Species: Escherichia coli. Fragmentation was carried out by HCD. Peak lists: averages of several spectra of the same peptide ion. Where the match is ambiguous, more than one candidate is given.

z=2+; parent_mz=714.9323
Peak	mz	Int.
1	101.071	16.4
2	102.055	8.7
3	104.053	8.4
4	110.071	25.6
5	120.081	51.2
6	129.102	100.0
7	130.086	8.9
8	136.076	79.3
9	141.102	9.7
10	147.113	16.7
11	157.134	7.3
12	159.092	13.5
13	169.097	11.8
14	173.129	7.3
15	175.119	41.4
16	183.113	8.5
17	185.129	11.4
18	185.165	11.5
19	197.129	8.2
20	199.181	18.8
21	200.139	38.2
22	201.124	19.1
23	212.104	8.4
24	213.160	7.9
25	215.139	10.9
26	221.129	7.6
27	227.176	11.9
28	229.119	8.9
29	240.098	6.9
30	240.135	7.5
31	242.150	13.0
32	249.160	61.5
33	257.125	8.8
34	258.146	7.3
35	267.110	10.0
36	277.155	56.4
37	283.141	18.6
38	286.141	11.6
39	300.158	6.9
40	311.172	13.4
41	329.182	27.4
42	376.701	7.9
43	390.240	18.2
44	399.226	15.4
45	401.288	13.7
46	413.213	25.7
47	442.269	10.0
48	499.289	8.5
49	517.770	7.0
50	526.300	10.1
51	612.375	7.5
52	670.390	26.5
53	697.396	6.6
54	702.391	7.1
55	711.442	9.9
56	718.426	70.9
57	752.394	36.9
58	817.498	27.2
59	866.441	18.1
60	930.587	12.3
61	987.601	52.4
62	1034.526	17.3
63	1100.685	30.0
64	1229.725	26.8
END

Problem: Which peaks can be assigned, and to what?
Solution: 175.119 (y1) | 718.426 (y6) | 817.498 (y7) | 930.587 (y8) | 987.601 (y9) | 1100.685 (y10) | 1229.725 (y11) | 200.139 (b2) | 329.182 (b3) | 442.269 (b4) | 499.289 (b5) | 612.375 (b6) | 711.442 (b7) | 183.113 (b2-NH3) | 311.172 (b3-H2O) | 300.158 (ELG internal) | 102.055 (immonium E) | 136.076 (immonium Y)

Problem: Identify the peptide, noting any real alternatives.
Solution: AKELGLVPLGYLR
Est. probability: 0.99

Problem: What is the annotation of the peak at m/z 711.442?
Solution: m/z 711.442 is labelled b7, which refers to the first 7 residues (AKELGLV), charge 1+.

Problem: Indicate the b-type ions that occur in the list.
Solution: b2, b3, b4, b5, b6 and b7.

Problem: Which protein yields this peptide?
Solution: 3-ketoacyl-CoA thiolase FadI (fadI, P76503), residues 290 to 302.

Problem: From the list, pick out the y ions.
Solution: y1, y6, y7, y8, y9, y10 and y11.